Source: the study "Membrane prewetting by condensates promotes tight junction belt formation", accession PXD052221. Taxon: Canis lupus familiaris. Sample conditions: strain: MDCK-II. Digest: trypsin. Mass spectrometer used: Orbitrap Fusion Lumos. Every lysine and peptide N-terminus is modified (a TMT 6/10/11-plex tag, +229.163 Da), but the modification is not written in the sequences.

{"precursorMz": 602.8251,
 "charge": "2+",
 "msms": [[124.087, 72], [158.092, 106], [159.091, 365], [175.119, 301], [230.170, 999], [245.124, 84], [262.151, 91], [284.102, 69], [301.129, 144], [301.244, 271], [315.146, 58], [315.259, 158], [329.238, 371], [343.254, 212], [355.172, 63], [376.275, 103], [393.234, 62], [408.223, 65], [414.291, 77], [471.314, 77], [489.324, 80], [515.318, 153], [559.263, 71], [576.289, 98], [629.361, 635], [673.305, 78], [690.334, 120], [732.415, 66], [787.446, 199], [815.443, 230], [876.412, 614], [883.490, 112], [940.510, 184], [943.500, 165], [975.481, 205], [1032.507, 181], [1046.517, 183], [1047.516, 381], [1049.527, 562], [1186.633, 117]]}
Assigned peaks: y1 +R = 175.119, y2 +S = 262.151, y4 +WQ = 576.289, y5 +N = 690.334, y6 +W = 876.412, b1 +V = 329.238, b2 +W = 515.318, b3 +N = 629.361, b4 +W = 815.443, b5 +Q = 943.500, y1-17 = 158.092, y2-17 = 245.124, y4-17 = 559.263, y5-17 = 673.305, a1 = 301.244, a4 = 787.446, int. WN = 301.129, int. WQ = 315.146, W immonium = 159.091, intact tag = 230.170
Candidate: VWNWQSR (confidence 99%)
Modifications: only the fixed ones
Formula: C53[13C]4H82N15[15N]O13
Theoretical neutral mass: 1203.6352 Da
Matched intensity: 63%
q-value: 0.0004
Source protein: Coatomer subunit alpha (COPA, A0A8C0NMP0)